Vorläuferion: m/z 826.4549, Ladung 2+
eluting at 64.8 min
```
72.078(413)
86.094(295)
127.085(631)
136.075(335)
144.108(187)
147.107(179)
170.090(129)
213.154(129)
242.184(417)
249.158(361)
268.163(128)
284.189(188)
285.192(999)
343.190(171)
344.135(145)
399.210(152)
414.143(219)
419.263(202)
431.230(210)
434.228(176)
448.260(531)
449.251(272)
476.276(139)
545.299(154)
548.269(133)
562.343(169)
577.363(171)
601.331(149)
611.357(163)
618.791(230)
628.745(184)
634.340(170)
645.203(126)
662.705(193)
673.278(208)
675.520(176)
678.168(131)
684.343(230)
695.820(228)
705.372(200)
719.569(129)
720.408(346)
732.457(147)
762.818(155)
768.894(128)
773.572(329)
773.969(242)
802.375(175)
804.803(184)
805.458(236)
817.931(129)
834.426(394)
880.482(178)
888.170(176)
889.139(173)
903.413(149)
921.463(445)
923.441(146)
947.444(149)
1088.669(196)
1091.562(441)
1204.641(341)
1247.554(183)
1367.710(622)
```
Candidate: IK(carb)YIGLSEASASTIR [85%]; alternatively something unlisted [15%]
Formula: C72H122N20O24
Peak identities:
ion	m/z
b(2)	285.192
y(13)	1367.710
b(3)	448.260
y(9)	921.463
y(11)	1091.562
y(8)	834.426
y(12)	1204.641
Imm-Y	136.075
Imm-L/I	86.094
b(3)-17	431.230
y(7)	705.372
y(6)	634.340
b(5)-17	601.331
y(4)	476.276
parent-17^2+	817.931
b(2)-17	268.163

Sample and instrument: This one is from Morus alba. The sample: material: suspension culture cells; extract: total protein, phenol extraction, tryptic digest. Digestion: trypsin. Acquisition details: instrument 6550 iFunnel Q-TOF LC/MS, fragmentation CID.